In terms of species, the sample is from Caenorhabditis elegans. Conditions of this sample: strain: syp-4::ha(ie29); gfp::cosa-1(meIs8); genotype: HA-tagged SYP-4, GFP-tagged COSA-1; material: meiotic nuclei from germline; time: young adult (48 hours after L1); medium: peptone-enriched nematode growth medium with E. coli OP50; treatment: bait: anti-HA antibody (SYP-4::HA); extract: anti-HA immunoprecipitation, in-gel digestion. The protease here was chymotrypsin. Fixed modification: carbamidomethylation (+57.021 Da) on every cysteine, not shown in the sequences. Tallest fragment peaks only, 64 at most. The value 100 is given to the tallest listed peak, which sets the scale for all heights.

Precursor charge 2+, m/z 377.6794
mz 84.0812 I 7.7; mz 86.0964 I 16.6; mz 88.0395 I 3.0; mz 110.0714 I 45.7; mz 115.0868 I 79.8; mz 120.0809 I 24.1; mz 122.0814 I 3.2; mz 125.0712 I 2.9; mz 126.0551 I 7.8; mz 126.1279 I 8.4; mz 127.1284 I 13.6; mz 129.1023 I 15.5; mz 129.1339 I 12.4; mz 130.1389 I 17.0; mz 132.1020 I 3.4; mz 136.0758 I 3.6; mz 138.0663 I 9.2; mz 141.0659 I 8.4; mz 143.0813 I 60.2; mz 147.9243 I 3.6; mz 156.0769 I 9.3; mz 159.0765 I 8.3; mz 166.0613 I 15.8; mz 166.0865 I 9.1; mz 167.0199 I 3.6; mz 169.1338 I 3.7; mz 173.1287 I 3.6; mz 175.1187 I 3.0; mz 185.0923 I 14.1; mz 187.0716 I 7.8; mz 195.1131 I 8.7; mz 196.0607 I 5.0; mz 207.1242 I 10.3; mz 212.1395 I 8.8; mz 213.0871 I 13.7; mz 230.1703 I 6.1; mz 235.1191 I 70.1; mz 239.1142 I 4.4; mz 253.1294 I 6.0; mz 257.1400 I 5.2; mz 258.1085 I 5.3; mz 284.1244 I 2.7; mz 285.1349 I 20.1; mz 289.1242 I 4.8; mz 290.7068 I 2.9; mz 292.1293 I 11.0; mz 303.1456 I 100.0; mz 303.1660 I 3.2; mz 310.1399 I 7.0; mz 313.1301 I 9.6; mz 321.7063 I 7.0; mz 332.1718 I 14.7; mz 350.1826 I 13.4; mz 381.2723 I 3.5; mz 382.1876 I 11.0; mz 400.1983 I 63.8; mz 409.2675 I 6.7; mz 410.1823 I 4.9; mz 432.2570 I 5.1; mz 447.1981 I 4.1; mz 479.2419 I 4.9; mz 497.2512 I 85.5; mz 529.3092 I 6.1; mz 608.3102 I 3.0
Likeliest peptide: AADPPHF (95%)
Calculated mass: 753.3446 Da; Precursor mass error: -0.5 ppm; Bond coverage: 5 of 6; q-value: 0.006; From protein: RNA polymerase-associated protein LEO1 (leo-1, Q17431); Location: 162-168; Organism: Caenorhabditis elegans; Precursor neutral mass: 753.344 Da
Peak assignments: 88.04 [imm. D]; 110.07 [imm. H]; 115.09 [a2]; 120.08 [imm. F]; 125.07 [b2-18]; 143.08 [b2]; 159.08 [int. AD-28]; 166.09 [y1]; 185.09 [int. DP-28]; 187.07 [int. AD]; 195.11 [int. PP]; 207.12 [int. PH-28]; 213.09 [int. DP]; 235.12 [int. PH]; 258.11 [b3]; 284.12 [int. ADP]; 285.13 [y2-18]; 303.15 [y2]; 310.14 [int. DPP]; 332.17 [int. PPH]; 382.19 [y3-18]; 400.20 [y3]; 447.20 [int. DPPH]; 479.24 [y4-18]; 497.25 [y4]